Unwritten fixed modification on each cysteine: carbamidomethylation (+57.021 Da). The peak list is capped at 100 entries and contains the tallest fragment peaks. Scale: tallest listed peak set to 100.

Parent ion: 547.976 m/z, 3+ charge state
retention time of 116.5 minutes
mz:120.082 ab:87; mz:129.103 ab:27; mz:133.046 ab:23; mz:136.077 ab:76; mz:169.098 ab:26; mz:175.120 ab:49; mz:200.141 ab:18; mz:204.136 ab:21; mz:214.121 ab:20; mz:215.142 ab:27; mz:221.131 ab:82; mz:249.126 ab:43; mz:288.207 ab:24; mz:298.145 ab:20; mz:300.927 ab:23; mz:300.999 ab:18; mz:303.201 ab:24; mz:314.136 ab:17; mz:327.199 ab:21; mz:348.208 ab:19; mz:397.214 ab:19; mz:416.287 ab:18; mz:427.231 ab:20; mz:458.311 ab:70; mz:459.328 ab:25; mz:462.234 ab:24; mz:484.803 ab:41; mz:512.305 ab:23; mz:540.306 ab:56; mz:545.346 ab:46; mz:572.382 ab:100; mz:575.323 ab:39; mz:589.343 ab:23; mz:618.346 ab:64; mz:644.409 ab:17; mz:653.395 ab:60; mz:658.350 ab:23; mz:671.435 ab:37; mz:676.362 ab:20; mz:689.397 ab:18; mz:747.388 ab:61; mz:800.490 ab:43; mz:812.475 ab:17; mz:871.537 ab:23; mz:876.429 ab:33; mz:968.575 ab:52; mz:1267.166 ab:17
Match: LPDTLLLEECGLLR
Assignment confidence: 99%
Calculated monoisotopic mass: 1640.8807 Da; Explained intensity: 28%; Cleavages seen: 8 of 13; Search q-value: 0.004; Organism: Homo sapiens; Measured neutral mass: 1640.906 Da; Cleavage: one end was not made by the enzyme
Matched peaks: {"y1": 175.120, "y2": 288.207, "y4": 458.311, "y5": 618.346, "y6": 747.388, "y7": 876.429, "b5": 540.306, "b6": 653.395, "internal PDT": 314.136, "immonium C(cam)": 133.046}

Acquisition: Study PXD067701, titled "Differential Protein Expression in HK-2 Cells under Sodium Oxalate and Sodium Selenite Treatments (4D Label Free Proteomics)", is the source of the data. Organism of origin: Homo sapiens. Experimental condition: strain: HK-2; material: cells. Digested with trypsin. Fragmentation was carried out by HCD, with Q Exactive as the instrument.